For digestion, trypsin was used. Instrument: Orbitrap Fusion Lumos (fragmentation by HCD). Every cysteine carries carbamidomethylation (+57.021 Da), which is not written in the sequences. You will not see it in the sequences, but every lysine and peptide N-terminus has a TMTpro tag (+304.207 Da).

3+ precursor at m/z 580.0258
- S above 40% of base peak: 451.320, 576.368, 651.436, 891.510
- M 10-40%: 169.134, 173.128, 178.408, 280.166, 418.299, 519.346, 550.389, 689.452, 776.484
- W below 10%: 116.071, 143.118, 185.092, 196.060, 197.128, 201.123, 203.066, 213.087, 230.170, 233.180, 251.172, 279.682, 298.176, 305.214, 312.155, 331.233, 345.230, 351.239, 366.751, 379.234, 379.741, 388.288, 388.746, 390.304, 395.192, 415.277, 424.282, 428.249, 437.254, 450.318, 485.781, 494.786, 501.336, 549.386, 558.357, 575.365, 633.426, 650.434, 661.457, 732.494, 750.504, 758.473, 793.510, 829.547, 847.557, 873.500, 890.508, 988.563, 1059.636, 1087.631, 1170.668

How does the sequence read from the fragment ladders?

Precursor m/z = 580.0258, charge = 3+, neutral mass = 1737.056 Da.

y ladder as read from the C-terminus, with water plus a proton (19.018) as the base:
y1 451.320: +432.302 = K(+304.21)
y2 550.389: +99.069 = V
y3 651.436: +101.047 = T
y4 750.504: +99.068 = V
y5 847.557: +97.053 = P
From the final y ion to the full peptide (MH+): 890.51 = a gap that this step does not resolve

Take a proton (1.007) as the start and read the b series from the N-terminus:
b1 418.299: +417.292 = L/I with the terminal +304.21
b2 519.346: +101.047 = T
b3 576.368: +57.022 = G
b4 689.452: +113.084 = L/I
b5 776.484: +87.032 = S
b6 891.510: +115.026 = D
b7 988.563: +97.053 = P
b8 1087.631: +99.068 = V
Gap between the last b ion and the whole peptide (MH+, less water): 632.42 = a gap that this step does not resolve

The spectrum matches LTGISDPVTVK, whose calculated mass is 1737.053 Da. The masses do not tell L from I, so that choice is not read from the ladders.

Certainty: 0.99
Assigned peaks:
ion	m/z
internal PV-CO	169.134
internal IS-CO	173.128
internal DP-CO	185.092
internal PV	197.128
internal IS	201.123
internal SD	203.066
internal DP	213.087
internal PVT-H2O	280.166
internal PVT	298.176
cleaved tag	305.214
internal DPV	312.155
y4-H2O^2	366.751
a1	390.304
y5-H2O^2	415.277
b1	418.299
y5^2	424.282
y1	451.320
b2-H2O	501.336
b2	519.346
y2	550.389
b3-H2O	558.357
b3	576.368
y3-H2O	633.426
y3	651.436
a4	661.457
b4	689.452
y4-H2O	732.494
y4	750.504
b5-H2O	758.473
b5	776.484
y5-H2O	829.547
y5	847.557
b6-H2O	873.500
b6	891.510
b7	988.563
a8	1059.636
b8	1087.631
b9-H2O	1170.668